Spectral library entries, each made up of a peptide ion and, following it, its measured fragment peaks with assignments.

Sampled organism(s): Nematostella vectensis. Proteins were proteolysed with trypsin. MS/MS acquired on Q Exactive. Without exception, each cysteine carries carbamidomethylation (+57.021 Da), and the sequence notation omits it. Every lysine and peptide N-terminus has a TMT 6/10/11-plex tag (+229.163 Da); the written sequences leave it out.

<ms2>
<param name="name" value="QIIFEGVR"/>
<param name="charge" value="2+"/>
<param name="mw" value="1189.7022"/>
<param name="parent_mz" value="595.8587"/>
<mass>102.055 110.071 112.087 113.071 115.086 116.070 120.080 136.075 142.097 157.097 157.108 158.092 175.118 175.156 185.164 188.159 213.159 230.169 247.196 257.160 273.211 277.117 287.190 300.133 314.180 330.233 331.207 334.139 345.196 356.192 358.227 373.217 376.274 390.235 405.211 418.230 443.316 458.280 460.249 471.311 504.332 584.395 590.009 590.291 607.318 670.431 672.344 731.462 769.497 773.468 813.956 832.507 833.485 860.504 917.526 961.541 988.601 999.496 1016.582 1032.562 1033.579 1098.560 1113.686 1172.694</mass>
<intensity>9 10 15 3 8 9 17 5 3 5 3 24 100 7 4 9 5 63 5 6 4 5 4 6 9 16 43 5 12 6 39 6 8 5 3 5 7 13 4 35 3 38 4 4 11 19 18 25 6 8 3 4 21 21 28 13 4 8 7 8 58 4 34 4</intensity>
<ion>"immonium E" "" "immonium R-NH3" "" "" "" "immonium F" "" "" "int. GV" "y1-H2O" "y1-NH3" "y1" "" "" "" "" "whole tag" "" "y2-NH3" "" "int. FE" "" "" "y3-NH3" "a1" "y3" "int. FEG" "" "" "b1" "" "" "" "" "" "a2" "" "y4" "b2" "" "b3" "" "y5-NH3" "y5" "" "" "b4" "" "" "" "a5" "y7" "b5" "b6" "" "" "" "" "" "" "" "" ""</ion>
</ms2>
Posterior probability: 99%

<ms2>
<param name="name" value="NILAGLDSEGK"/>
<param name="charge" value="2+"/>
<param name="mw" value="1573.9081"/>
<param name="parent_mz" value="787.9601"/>
<mass>100.103 101.071 110.071 120.081 133.042 136.075 138.055 140.047 158.135 159.091 175.118 176.159 183.054 188.159 195.087 198.075 229.166 230.169 248.180 253.092 288.202 315.258 316.217 343.252 344.212 376.274 393.231 400.146 410.218 429.300 433.295 457.295 459.754 473.327 489.358 562.339 570.379 571.318 616.848 620.358 634.881 637.383 641.415 649.368 673.393 698.437 727.407 764.394 811.520 819.432 877.480 926.546 934.500 1005.537 1031.577 1118.619 1142.622 1217.654 1231.705 1345.745 1399.757 1416.797 1417.783 1556.900</mass>
<intensity>3 4 32 8 4 10 3 10 7 6 14 12 11 9 4 4 4 100 11 4 4 4 7 6 50 27 5 3 5 23 29 40 3 4 4 7 37 7 5 4 4 12 22 33 5 12 3 12 9 7 5 22 29 32 3 24 7 3 8 7 4 5 45 8</intensity>
<ion>"" "" "" "" "" "" "" "" "" "" "" "" "" "" "" "" "" "whole tag" "" "" "" "" "a1" "" "b1" "y1" "" "" "" "a2" "y2" "b2" "" "" "" "y3" "b3" "" "" "" "" "" "b4" "y4" "" "b5" "" "y5" "b6" "" "y6" "b7" "y7" "y8" "" "y9" "b9" "" "y10" "" "" "" "" ""</ion>
</ms2>
Posterior probability: 99%

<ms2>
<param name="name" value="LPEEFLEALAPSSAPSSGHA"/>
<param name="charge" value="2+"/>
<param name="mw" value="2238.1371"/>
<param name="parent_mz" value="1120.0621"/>
<mass>110.070 120.079 175.117 176.157 188.157 195.085 209.100 227.100 227.111 230.167 249.095 254.110 272.168 284.132 315.255 317.198 325.145 343.250 356.141 371.163 376.271 402.286 430.281 438.204 458.194 466.199 492.259 503.207 505.312 529.348 537.236 555.245 569.343 605.341 626.280 630.393 698.383 705.344 713.310 731.395 734.382 808.348 816.369 845.445 879.384 881.449 897.394 943.591 958.534 968.432 1058.615 1059.583 1087.574 1158.610 1182.523 1271.693 1297.550 1342.728 1357.720 1396.612 1711.788 1897.875 2082.011 2222.117</mass>
<intensity>35 8 14 15 10 11 5 8 42 100 5 6 18 16 29 9 6 55 10 13 12 5 16 14 5 12 21 5 5 15 10 66 7 5 10 5 15 16 5 14 16 6 7 17 7 5 32 5 16 9 7 5 29 32 10 21 6 21 11 5 6 5 5 9</intensity>
<ion>"immonium H" "immonium F" "" "" "" "int. GH" "y2-H2O" "int. PE" "y2" "whole tag" "" "" "" "y3" "a1" "" "" "b1" "int. PEE" "y4" "" "" "" "" "y5" "int. PSSGH" "" "int. PEEF" "" "" "y6-H2O" "y6" "b3" "" "y7" "" "b4" "" "y8" "" "" "" "" "b5" "y10-H2O" "" "y10" "" "b6" "y11" "" "a7" "b7" "b8" "" "b9" "" "b10" "" "" "" "" "" ""</ion>
</ms2>
Posterior probability: 99%

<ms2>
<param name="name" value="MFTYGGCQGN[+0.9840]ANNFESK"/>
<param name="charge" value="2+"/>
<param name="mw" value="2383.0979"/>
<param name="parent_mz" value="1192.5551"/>
<mass>100.103 120.080 138.054 140.046 150.054 158.135 164.046 168.065 171.076 175.118 176.159 186.075 188.159 204.086 229.166 230.169 248.180 266.078 284.088 289.094 307.104 325.115 333.214 355.193 361.209 376.274 463.306 480.282 508.277 531.260 565.299 574.339 581.328 591.314 592.349 609.325 739.415 744.394 754.377 772.386 829.408 853.459 886.428 967.495 976.848 977.185 1018.467 1038.536 1046.459 1063.381 1063.583 1153.563 1174.520 1210.585 1232.535 1345.576 1346.567 1531.641 1612.714 1776.772 1877.825 2024.887 2226.976 2367.086</mass>
<intensity>3 3 7 25 3 6 3 7 3 4 20 4 12 5 3 100 3 3 3 3 7 5 16 4 39 22 32 8 25 5 6 3 5 5 11 27 19 7 5 13 10 9 7 4 3 3 6 11 5 3 4 6 6 7 5 3 9 3 5 4 4 3 5 10</intensity>
<ion>"" "immonium F" "" "" "" "" "" "" "" "" "" "" "" "" "" "whole tag" "" "" "" "int. CQ" "" "" "a1" "" "b1" "y1" "y2" "a2" "b2" "" "" "y3-H2O" "a3" "b3-H2O" "y3" "b3" "y4" "a4" "b4-H2O" "b4" "b5" "y5" "b6" "y6" "" "" "a7" "y7" "b7" "" "" "y8" "b8" "y9" "" "" "b10" "b12" "y13" "" "" "" "" ""</ion>
</ms2>
Posterior probability: 98%